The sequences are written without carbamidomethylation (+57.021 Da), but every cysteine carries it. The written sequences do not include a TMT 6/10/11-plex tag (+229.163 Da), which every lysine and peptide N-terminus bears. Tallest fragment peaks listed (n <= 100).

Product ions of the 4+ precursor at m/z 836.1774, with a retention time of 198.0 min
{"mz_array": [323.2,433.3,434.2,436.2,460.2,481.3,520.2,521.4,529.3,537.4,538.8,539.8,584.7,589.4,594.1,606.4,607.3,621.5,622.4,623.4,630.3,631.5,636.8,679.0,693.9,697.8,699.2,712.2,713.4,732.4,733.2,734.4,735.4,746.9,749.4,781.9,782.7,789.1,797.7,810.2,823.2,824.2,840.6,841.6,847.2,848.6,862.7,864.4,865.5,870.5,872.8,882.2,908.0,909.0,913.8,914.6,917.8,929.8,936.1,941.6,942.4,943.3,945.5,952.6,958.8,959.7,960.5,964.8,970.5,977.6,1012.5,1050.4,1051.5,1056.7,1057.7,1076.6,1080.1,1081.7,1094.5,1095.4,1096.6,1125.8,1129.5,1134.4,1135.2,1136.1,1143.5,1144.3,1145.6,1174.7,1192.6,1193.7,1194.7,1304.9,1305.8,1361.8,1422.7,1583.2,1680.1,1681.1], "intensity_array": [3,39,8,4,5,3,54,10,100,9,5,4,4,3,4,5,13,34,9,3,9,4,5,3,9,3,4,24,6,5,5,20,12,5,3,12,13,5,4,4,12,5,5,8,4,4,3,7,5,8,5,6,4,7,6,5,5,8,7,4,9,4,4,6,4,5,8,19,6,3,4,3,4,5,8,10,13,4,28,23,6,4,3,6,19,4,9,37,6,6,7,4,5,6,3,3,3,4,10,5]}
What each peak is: 433.3 y2+ +GK; 520.2 y3+ +S; 621.5 y4+ +T; 734.4 y5+ +L; 862.7 y7+ +GA; 959.7 y8+ +P; 1056.7 y9+ +P; 529.3 y9++; 693.9 y12++ +NSE; 960.5 y17++; 460.2 b2+ +TE; 630.3 b4+ +AV; 1094.5 b8+; 1422.7 b11+ +SQL; 941.6 y8-H2O+; 942.4 y8-NH3+; 823.2 y14-H2O++; 1076.6 b8-H2O+; 1143.5 b19++ or b20-H3PO4++; 434.2 y2+ 13C; 521.4 y3+ 13C; 622.4 y4+ 13C; 631.5 b4+ 13C; 735.4 y5+ 13C; 943.3 y8-NH3+ 13C; 1095.4 b8+ 13C
Putative IDs:
* TEAVS[+79.9663]PTVSQLSAVFENSEPPGALTSGK (fairly confident, 90%)
Theoretical neutral mass: 3340.6845 Da | Backbone bonds with an ion: 12 of 27 | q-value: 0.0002 | Source protein: Neurabin-1 (Ppp1r9a, H3BJD6) | Location: 195-222 | Protein's organism: Mus musculus | Precursor neutral mass: 3340.680 Da

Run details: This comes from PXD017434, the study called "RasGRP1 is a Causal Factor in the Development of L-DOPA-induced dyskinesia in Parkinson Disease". Origin (species): Mus musculus. Recorded for this sample: material: striatum; treatment: L-DOPA; extract: phosphopeptide enrichment (Fe-NTA). Digested with trypsin. Acquired on Orbitrap Fusion with CID. Fragment m/z values are accurate only to about 0.5.